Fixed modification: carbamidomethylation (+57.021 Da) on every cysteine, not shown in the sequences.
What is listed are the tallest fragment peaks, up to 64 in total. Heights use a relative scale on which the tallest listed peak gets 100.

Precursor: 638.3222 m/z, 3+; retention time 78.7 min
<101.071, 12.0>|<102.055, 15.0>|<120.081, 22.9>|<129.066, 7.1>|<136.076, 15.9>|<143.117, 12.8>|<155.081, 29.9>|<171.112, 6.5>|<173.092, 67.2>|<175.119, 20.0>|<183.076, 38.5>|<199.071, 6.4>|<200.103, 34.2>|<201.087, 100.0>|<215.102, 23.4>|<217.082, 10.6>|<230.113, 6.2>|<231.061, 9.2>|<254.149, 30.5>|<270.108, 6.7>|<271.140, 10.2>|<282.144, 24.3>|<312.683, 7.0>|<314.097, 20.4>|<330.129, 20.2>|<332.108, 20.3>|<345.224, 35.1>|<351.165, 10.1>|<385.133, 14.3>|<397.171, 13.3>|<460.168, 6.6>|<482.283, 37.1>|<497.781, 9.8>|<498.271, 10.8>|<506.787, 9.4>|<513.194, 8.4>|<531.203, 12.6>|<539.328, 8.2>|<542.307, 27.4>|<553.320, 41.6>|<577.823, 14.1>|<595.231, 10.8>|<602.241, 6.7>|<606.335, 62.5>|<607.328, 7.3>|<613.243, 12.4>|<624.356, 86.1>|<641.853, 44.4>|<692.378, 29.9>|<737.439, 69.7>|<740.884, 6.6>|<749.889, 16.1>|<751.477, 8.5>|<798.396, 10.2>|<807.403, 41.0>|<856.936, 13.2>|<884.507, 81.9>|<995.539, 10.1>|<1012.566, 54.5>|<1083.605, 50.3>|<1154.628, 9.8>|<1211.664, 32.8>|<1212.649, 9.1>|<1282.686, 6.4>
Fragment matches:
175.119 y(1) +R
345.224 y(3) +GI
482.283 y(4) +H
553.320 y(5) +A
624.356 y(6) +A
312.683 y(6)²⁺
737.439 y(7) +I
884.507 y(8) +F
1012.566 y(9) +Q
506.787 y(9)²⁺
1083.605 y(10) +A
542.307 y(10)²⁺
577.823 y(11)²⁺ +A
1211.664 y(12) +G
606.335 y(12)²⁺
1282.686 y(13) +A
641.853 y(13)²⁺
692.378 y(14)²⁺ +T
749.889 y(15)²⁺ +D
807.403 y(16)²⁺ +D
856.936 y(17)²⁺ +V
201.087 b(2) +EA
607.328 y(6)-NH3
995.539 y(9)-NH3
498.271 y(9)-NH3²⁺
740.884 y(15)-H2O²⁺
798.396 y(16)-H2O²⁺
183.076 b(2)-H2O
282.144 b(3)-H2O
397.171 b(4)-H2O
613.243 b(6)-H2O
102.055 a(1)
173.092 a(2)
129.066 int. AG
143.117 int. AV-CO
171.112 int. AV
199.071 int. DT-H2O
200.103 int. AQ
215.102 int. VD
217.082 int. DT
230.113 int. TAG
231.061 int. DD
271.140 int. AAQ
314.097 int. DDT-H2O
330.129 int. VDD
332.108 int. DDT
101.071 Q immonium
120.081 F immonium
Candidates, best first: {"EAVDDTAGAAQFIAAHGIR": "50%", "EAVDDTAGAAQFIAAHGLR": "50%"}
Mass alone cannot separate the I and L versions.
Observed mass: 1911.945 Da

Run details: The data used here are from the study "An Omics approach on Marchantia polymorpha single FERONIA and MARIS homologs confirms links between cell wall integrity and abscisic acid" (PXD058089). The sample was obtained from Marchantia polymorpha. Recorded for this sample: run type: fraction series; material: thallus with rhizoids; pooled conditions: Tak-1, Tak-2, Mpfer-1, Mpmri-1; extract: strong cation exchange fractionation; fraction: SCX fraction 8. Enzymatic digestion was performed using trypsin. Which instrument and fragmentation? Q Exactive Plus and HCD.